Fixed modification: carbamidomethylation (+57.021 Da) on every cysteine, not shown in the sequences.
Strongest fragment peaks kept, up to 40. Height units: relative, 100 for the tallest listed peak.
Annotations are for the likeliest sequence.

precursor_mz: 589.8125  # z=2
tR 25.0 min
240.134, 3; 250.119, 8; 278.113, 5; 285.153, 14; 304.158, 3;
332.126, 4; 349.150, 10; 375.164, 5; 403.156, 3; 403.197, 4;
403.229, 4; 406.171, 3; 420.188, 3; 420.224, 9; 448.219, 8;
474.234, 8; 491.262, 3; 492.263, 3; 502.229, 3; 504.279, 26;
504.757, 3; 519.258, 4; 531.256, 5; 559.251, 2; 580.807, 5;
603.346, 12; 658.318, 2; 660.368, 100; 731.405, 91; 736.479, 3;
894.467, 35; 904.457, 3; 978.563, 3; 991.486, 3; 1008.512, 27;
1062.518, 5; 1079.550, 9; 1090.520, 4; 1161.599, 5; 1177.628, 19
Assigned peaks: y2 304.16 | y3 403.23 | y4 504.28 | y5 603.35 | y6 660.37 | y7 731.41 | y8 894.47 | y9 1008.51 | y9^2 504.76 | y10 1079.55 | b3 285.15 | b4 448.22 | b5 519.26 | y9-NH3 991.49 | y10-NH3 1062.52 | b5-NH3 502.23 | b6-NH3 559.25 | b7-NH3 658.32 | a4 420.22 | a5 491.26 | p-H2O^2 580.81 | internal-NY-CO 250.12 | internal-NY 278.11 | internal-ANY 349.15 | internal-NYAG 406.17 | internal-ANYA 420.19
Interpretation: VANYAGVTVER (confidence 0.99)
Modified residues: none
Formula: C51H83N15O17
Monoisotopic mass: 1177.6091 Da
Bonds covered: 9 of 10
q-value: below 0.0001
Residues whose order the peaks leave open: E10-R11

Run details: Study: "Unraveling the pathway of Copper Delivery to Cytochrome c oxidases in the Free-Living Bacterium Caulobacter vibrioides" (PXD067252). This sample is of Caulobacter vibrioides NA1000 origin. Sample details: strain: NA1000; material: whole cells. Protease: trypsin. The data come from timsTOF Pro.